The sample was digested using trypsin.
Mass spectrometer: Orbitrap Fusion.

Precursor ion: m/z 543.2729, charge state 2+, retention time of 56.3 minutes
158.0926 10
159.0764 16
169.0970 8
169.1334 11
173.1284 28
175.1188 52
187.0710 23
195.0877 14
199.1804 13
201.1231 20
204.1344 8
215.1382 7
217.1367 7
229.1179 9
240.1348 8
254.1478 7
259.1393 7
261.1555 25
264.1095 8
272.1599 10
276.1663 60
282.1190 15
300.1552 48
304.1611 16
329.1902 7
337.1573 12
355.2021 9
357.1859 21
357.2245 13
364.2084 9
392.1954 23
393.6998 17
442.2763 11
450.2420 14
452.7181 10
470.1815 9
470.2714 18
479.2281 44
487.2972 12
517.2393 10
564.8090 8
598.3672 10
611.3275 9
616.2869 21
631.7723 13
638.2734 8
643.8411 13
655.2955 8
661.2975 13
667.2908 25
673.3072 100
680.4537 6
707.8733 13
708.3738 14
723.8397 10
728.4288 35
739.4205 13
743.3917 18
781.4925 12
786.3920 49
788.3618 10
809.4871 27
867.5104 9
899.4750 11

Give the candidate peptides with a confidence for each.
ADLLGHSMGGK - 99%

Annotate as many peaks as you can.
m/z 159.0764: a2
m/z 187.0710: b2
m/z 204.1344: y2
m/z 261.1555: y3
m/z 264.1095: internal GHS-H2O
m/z 272.1599: a3
m/z 282.1190: internal GHS
m/z 300.1552: b3
m/z 304.1611: b6^2
m/z 337.1573: y7^2
m/z 392.1954: y4
m/z 393.6998: y8^2
m/z 450.2420: y9^2
m/z 479.2281: y5
m/z 616.2869: y6
m/z 655.2955: y7-H2O
m/z 673.3072: y7
m/z 786.3920: y8
m/z 899.4750: y9

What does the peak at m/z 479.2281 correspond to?
You are looking at y5 at m/z 479.2281, which corresponds to the last 5 residues (SMGGK), charge 1+.

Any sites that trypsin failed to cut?
No missed cleavages.

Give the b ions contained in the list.
b2, b3 and b6.

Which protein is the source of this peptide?
Hydrolase, alpha/beta fold family (SPO2943, Q5LPA5, Ruegeria pomeroyi), residues 79 to 89.